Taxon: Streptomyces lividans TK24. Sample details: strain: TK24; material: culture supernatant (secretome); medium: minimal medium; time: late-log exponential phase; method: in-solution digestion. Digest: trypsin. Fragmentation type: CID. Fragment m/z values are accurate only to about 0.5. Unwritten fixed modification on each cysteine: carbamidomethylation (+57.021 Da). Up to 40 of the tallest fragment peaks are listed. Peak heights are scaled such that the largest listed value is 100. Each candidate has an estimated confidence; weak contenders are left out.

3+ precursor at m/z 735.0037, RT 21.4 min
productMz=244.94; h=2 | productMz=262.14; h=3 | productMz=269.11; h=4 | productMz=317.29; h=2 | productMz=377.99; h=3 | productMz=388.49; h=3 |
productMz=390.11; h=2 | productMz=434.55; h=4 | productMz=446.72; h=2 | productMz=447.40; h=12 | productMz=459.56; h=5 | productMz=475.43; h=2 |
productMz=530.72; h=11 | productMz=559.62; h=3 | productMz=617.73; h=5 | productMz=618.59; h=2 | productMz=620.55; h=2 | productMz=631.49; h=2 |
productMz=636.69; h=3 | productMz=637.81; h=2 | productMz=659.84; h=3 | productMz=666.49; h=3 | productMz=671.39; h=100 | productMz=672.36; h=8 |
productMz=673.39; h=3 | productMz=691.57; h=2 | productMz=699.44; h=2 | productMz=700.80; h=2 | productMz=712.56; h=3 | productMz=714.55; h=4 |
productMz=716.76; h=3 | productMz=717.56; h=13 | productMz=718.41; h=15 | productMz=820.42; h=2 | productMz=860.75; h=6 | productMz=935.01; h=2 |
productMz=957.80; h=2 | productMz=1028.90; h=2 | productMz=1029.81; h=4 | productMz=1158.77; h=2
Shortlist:
1. ASAEEARQNAEDAENSAAAAAR | 0.90
Molecular formula: C85H139N31O38
Calculated monoisotopic mass: 2201.9897 Da
Intensity explained: 14%
Bond coverage: 7 of 21
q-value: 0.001
Source protein: Secreted protein (SLIV_05455, A0ABN4DNC0)
Residues: 859-880
Protein's organism: Streptomyces lividans
Measured neutral mass: 2201.989 Da
Residues whose order the peaks leave open: A1-A6, R7-N9, A10-A13, E14-N15, A19-R22
Explained peaks: 388.49 y4, 459.56 y5, 530.72 y6, 617.73 y7, 860.75 y9, 559.62 b6, 957.80 b9, 618.59 y7 M+1